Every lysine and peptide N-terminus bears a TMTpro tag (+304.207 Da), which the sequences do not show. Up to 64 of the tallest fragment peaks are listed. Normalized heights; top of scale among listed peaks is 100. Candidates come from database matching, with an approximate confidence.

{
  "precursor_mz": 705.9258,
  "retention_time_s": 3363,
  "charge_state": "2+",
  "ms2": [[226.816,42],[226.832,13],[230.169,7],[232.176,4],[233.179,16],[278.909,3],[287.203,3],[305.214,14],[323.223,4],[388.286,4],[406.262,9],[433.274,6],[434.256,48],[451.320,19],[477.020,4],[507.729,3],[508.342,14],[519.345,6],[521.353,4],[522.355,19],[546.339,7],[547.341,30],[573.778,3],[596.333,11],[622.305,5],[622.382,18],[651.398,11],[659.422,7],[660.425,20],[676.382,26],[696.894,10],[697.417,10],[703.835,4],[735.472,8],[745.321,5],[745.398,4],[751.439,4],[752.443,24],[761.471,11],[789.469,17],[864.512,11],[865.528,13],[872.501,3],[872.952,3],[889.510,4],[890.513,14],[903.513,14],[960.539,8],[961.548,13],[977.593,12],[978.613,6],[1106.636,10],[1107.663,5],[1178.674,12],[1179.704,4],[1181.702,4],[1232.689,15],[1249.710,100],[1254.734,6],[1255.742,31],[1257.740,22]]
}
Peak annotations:
305.21: whole tag
406.26: a1
434.26: b1
451.32: y1
508.34: y2
519.35: a2
547.34: b2
622.38: y3
676.38: b3
697.42: prec-NH3²⁺
735.47: y4
761.47: a4
789.47: b4
864.51: y5
903.51: b5
960.54: b6
977.59: y6
Top hit: EIELNGK, fairly high, 90%; or ELELNGK, very low, 5%
The sequence fits with Ile and with Leu.
Mods: only the fixed ones; Chemical formula: C50[13C]14H109N11[15N]4O19; Calculated monoisotopic mass: 1409.8375 Da; Error: -0.3 ppm; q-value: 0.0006; Source protein: Lipoprotein (Bd0998, Q6MP66); Observed mass: 1409.837 Da; Order not shown by the fragments: none

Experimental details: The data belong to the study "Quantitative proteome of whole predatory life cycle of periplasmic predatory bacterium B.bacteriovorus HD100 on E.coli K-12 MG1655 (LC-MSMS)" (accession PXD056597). Material from Bdellovibrio bacteriovorus HD100 was analysed. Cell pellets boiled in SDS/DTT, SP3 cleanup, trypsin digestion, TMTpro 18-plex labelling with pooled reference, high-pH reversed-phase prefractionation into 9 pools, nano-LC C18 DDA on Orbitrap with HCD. Recorded for this sample: strain: HD100 and K-12 MG1655; material: cell pellet; genotype: wild type; medium: Ca/HEPES buffer. Peptides were generated by digestion with trypsin. Instrument used: Orbitrap Fusion Lumos.